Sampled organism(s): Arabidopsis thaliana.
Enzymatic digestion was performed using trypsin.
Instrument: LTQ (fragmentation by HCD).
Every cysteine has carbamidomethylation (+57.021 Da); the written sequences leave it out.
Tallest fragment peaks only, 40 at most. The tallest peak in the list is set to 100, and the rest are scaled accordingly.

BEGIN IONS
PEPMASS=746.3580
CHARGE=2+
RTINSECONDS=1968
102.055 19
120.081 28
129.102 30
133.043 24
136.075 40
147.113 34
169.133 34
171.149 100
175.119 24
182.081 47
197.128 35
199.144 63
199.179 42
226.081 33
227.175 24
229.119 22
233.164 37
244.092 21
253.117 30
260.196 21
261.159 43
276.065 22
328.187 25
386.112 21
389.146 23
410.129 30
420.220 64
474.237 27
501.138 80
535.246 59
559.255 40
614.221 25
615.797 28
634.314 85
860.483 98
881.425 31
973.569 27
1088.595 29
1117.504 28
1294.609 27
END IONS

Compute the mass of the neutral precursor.
A neutral mass of 1490.701 Da follows from (m/z − 1.00728) × 2.

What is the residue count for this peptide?
The peptide is 13 residues long.

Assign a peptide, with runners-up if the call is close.
ENCDLIIVDTSGR
Confidence: 0.99
Other contenders: none

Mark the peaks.
102.055 a1 | 133.043 immonium C(cam) | 175.119 y1 | 226.081 b2-H2O | 244.092 b2 | 328.187 int(IVD) | 386.112 b3-H2O | 389.146 int(CDL) | 420.220 y4 | 501.138 b4-H2O | 535.246 y5 | 614.221 b5-H2O | 634.314 y6 | 860.483 y8 | 973.569 y9 | 1088.595 y10

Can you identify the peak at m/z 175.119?
Peak at m/z 175.119, assigned y1: the last residue (R), charge 1+.